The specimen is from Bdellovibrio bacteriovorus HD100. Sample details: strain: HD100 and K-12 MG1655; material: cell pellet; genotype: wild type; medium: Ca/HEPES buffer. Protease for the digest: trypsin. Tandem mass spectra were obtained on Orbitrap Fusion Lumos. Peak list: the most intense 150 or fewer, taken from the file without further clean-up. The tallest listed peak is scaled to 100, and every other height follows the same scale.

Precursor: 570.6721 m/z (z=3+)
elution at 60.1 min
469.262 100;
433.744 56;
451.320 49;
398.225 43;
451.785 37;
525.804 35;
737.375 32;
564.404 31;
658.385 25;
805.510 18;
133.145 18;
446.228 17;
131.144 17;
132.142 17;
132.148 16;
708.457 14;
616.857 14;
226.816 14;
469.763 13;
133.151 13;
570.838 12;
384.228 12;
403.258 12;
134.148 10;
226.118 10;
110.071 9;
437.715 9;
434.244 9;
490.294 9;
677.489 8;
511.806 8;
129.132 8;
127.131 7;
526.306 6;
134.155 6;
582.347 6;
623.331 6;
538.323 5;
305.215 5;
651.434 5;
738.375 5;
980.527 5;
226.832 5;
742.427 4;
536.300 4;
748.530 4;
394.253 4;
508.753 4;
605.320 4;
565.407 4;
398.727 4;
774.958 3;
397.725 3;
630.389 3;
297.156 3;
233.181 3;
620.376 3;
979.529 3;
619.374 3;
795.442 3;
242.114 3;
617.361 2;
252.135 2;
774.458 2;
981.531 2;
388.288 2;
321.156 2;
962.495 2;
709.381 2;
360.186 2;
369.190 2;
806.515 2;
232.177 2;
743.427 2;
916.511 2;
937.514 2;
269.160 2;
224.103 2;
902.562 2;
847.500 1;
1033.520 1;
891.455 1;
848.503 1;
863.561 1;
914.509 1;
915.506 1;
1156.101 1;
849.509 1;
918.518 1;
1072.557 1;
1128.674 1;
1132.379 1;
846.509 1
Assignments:
y1 451.320
b5 737.375
y2 564.404
tag reporter 133.145
tag reporter 131.144
tag reporter 132.142
tag reporter 132.148
tag reporter 133.151
tag reporter 134.148
PGA internal 226.118
y3 677.489
tag reporter 129.132
tag reporter 127.131
tag reporter 134.155
b4 623.331
tag ion 305.215
b5 isotope 738.375
b3 536.300
y4 748.530
b4-H2O 605.320
y2 isotope 565.407
PGAA internal 297.156
b8 962.495
a5 709.381
b9 1033.520
b7 891.455
Assignment: [TMTpro]-GSSSNPGAALLK[TMTpro]
Estimated confidence: 99%
Mods: a TMTpro tag on the N-terminus and a TMTpro tag on K12
Elemental formula: C62[13C]14H130N16[15N]4O23
Calculated monoisotopic mass: 1708.9969 Da
Explained intensity: 32%
From protein: Uncharacterized protein (Bd0082, Q6MRJ7)
Protein positions: 484-495
Measured neutral mass: 1708.994 Da